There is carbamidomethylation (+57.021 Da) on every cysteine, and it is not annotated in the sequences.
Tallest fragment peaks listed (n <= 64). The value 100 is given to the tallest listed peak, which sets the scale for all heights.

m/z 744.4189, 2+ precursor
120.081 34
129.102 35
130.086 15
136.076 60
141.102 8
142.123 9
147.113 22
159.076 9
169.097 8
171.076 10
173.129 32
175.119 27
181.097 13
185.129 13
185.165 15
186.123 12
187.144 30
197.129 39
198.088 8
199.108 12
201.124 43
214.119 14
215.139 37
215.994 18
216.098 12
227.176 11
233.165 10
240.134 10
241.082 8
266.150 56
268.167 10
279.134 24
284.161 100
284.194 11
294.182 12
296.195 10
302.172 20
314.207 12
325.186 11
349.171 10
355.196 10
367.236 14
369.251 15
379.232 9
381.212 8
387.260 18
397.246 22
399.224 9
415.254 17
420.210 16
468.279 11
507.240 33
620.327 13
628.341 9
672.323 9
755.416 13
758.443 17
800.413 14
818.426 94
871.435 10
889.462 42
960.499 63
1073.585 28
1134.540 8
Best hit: LTSIIAAPTLSASDK [0.99]
Modified residues: none | Elemental formula: C65H114N16O23 | Mass error: -0.7 ppm | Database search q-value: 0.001 | Species: Aspergillus fumigatus
Fragment annotation: y1 147.113; y3 349.171; y4 420.210; y5 507.240; y6 620.327; y8 818.426; y9 889.462; y10 960.499; y11 1073.585; b2 215.139; b3 302.172; b4 415.254; y1-H2O 129.102; y1-NH3 130.086; y8-H2O 800.413; b2-H2O 197.129; b3-H2O 284.161; b4-H2O 397.246; a2 187.144; a4 387.260; internal AP-CO 141.102; internal SA 159.076; internal AP 169.097; internal SI-CO 173.129; internal PT-H2O 181.097; internal IA 185.129; internal PT 199.108; internal SI 201.124; internal II 227.176; internal AAP 240.134; internal SII-H2O 296.195; internal SII 314.207; internal IIAA 369.251; internal PTLS 399.224

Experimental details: The biological material was derived from Aspergillus fumigatus CEA10. Sample details: strain: CEA10; extract: SDS buffer extract. The peptides come from proteins digested with trypsin. Acquisition was done on Q Exactive HF.